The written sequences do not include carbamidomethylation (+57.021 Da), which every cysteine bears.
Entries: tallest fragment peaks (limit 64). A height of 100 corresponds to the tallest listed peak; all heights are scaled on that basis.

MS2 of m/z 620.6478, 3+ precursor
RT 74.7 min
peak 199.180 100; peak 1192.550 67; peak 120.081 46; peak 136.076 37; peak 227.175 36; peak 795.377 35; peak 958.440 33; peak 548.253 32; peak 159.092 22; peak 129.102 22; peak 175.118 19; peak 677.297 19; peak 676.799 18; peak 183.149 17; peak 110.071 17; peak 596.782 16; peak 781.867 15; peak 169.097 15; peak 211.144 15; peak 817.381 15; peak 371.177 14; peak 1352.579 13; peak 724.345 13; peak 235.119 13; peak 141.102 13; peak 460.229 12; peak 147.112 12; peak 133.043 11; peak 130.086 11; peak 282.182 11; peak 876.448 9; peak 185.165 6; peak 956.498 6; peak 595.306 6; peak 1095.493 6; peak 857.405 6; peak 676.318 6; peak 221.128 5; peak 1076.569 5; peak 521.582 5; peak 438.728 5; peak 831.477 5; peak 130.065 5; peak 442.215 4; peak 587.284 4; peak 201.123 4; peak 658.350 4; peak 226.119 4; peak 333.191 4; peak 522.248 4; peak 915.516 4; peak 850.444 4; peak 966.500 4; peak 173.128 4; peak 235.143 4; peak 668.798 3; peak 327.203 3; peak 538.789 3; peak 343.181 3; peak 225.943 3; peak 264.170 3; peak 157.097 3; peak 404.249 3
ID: LIAPICPHYAEYAWR
Estimated confidence: high
Monoisotopic mass: 1858.9189 Da | Explained intensity: 73% | Bond coverage: 10 of 14 | Neutral mass: 1858.922 Da
Ion assignments:
199.18 a2
1192.55 y9
136.08 imm(Y)
227.18 b2
795.38 y6
958.44 y7
548.25 y8²⁺
159.09 imm(W)
175.12 y1
677.30 y10²⁺ M+1
676.80 y10²⁺
183.15 internal-PI-CO
110.07 imm(H)
596.78 y9²⁺
781.87 y12²⁺
169.10 internal-AP
211.14 internal-PI
817.38 y13²⁺
371.18 internal-PIC
1352.58 y10
724.35 y5
235.12 internal-PH
141.10 internal-AP-CO
133.04 imm(C(cam))
282.18 internal-IAP
595.31 y4
1095.49 y8

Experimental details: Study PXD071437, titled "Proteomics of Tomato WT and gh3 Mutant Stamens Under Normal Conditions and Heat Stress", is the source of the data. Sample from Solanum lycopersicum. Sample conditions: strain: Micro-Tom; material: stamens from 10 mm floral buds. enzyme=trypsin. These spectra were measured on Q Exactive.